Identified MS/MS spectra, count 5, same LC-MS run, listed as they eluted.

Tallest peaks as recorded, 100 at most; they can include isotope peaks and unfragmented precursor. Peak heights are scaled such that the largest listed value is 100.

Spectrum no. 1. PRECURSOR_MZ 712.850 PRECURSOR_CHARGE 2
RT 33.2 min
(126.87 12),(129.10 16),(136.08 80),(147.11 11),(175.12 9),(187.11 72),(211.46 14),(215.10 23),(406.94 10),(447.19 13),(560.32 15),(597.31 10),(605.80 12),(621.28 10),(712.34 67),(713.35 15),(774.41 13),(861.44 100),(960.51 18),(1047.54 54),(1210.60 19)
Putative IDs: {"DVYSVSVDQKER": "90%"}
PTMs: none
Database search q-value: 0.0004
Protein's organism: Homo sapiens
Annotation:
ion	m/z
y7+	861.44
imm(Y)	136.08
a2+	187.11
y9+	1047.54
b2+	215.10
y10+	1210.60
y8+	960.51
y4+	560.32
b4-H2O+	447.19
y6+	774.41
y10++	605.80
y1+	175.12

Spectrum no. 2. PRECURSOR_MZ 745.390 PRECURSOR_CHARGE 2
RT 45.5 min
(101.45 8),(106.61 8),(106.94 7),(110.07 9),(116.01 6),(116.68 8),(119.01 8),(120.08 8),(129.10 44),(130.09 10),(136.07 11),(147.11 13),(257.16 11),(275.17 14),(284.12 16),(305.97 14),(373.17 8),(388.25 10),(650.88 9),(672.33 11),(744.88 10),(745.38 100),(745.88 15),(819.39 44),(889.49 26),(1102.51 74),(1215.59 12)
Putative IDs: {"DRGLTEFPADLQK": "90%"}
PTMs: none
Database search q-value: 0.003
Protein's organism: Homo sapiens
Annotation:
ion	m/z
precursor++	745.38
b10+	1102.51
b7+	819.39
y1-H2O+	129.10
internal PAD	284.12
precursor++ 13C	745.88
y2+	275.17
y1+	147.11
b11+	1215.59
b6+	672.33
y2-H2O+	257.16
y1-NH3+	130.09
y3+	388.25
imm(F)	120.08

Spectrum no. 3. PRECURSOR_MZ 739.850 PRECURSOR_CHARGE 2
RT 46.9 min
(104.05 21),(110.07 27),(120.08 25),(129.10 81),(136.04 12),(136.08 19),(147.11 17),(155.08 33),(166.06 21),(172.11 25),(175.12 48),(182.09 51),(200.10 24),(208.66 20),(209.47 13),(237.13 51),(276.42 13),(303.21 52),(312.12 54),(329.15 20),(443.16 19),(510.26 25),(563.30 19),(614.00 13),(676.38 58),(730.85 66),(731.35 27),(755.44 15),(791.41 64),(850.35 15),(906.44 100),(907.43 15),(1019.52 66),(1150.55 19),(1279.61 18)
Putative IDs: {"QAEMLDDLMEKR": "99%"}
PTMs: none
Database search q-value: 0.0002
Protein's organism: Homo sapiens
Annotation:
ion	m/z
y7+	906.44
y8+	1019.52
precursor-H2O++	730.85
y6+	791.41
y5+	676.38
b3-NH3+	312.12
y2+	303.21
b2-H2O+	182.09
y1+	175.12
precursor-H2O++ 13C	731.35
y8++	510.26
a2+	172.11
b2+	200.10
imm(M)	104.05
b3+	329.15
y4+	563.30
y9+	1150.55
b4-NH3+	443.16
y10+	1279.61

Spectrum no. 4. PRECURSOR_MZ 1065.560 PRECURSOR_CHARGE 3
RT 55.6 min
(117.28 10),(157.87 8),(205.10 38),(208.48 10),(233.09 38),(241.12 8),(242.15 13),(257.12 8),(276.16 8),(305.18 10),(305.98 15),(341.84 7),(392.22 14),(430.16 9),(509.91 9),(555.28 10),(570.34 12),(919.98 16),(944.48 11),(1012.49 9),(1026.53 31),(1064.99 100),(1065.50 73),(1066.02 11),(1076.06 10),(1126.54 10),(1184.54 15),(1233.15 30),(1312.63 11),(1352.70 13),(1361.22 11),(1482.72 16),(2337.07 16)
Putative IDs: {"TMIQQQGGSIVNVGSIVGLKGNSGQSVYSASK": "90%"}
PTMs: none
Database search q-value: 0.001
Protein's organism: Homo sapiens
Annotation:
ion	m/z
b2+	233.09
a2+	205.10
y21++	1026.53
y26++	1233.15
y19++	919.98
b15-H2O+	1482.72
y12+	1184.54
y4+	392.22
internal IQ	242.15
y28-NH3++	1352.70
y13+	1312.63
y28++	1361.22
y5+	555.28
y22++	1076.06
y3+	305.18
b11-NH3+	1126.54
internal QQ	257.12

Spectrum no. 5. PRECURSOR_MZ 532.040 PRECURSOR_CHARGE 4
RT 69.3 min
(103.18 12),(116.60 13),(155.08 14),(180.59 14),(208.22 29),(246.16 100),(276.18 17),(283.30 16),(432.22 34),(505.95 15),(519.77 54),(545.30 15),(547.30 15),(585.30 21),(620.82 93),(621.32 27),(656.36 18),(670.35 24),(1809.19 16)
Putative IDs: {"LFNVDRHVGMAVAGLLADAR": "90%"}
PTMs: none
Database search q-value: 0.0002
Protein's organism: Homo sapiens
Annotation:
ion	m/z
y2+	246.16
b11++	620.82
b9++	519.77
y4+	432.22
b11++ 13C	621.32
b12++	670.35
b10++	585.30
y5+	545.30

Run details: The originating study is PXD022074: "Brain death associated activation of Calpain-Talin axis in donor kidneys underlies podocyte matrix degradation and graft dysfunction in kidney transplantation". The biological source of the sample is Homo sapiens. The sample: run type: fraction series; material: kidney cortex biopsy, pooled; fraction: gel slice 19. Proteolysis was carried out with trypsin. The instrument was Q Exactive HF.